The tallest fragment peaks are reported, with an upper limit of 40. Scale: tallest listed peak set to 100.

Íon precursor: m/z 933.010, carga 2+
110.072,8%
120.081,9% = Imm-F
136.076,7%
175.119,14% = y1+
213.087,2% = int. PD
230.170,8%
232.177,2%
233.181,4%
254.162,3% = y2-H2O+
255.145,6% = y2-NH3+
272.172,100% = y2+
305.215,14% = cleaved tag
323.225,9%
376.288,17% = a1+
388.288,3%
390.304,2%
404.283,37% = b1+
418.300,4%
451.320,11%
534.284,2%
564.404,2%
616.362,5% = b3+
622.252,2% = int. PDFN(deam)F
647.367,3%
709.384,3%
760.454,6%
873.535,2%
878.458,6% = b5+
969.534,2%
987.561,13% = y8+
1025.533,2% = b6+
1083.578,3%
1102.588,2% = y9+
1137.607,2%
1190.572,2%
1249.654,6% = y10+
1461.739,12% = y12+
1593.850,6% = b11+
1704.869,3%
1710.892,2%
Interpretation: (tmtpro)-VPDFN(deam)FLLLNDPR (prob. 0.99)
Modifications: a TMTpro tag on the N-terminus and deamidation on N5
Calculated mass: 1864.0055 Da
Explained intensity: 74%
From protein: Myozenin-2 (MYOZ2, A0A9F2R268)
Position in protein: 206-218
Neutral mass: 1864.005 Da
Order not shown by the fragments: P2-D3, L7-D11

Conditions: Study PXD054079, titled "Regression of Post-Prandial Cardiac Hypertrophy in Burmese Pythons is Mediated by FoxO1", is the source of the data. This sample is of Python bivittatus origin. Conditions of this sample: material: heart ventricle tissue; mixed: pooled feeding timepoints (TMT multiplex). Protease used: trypsin. These spectra were measured on Q Exactive HF-X. Processing: isotope clusters collapsed and converted to charge 1; other peaks left as measured.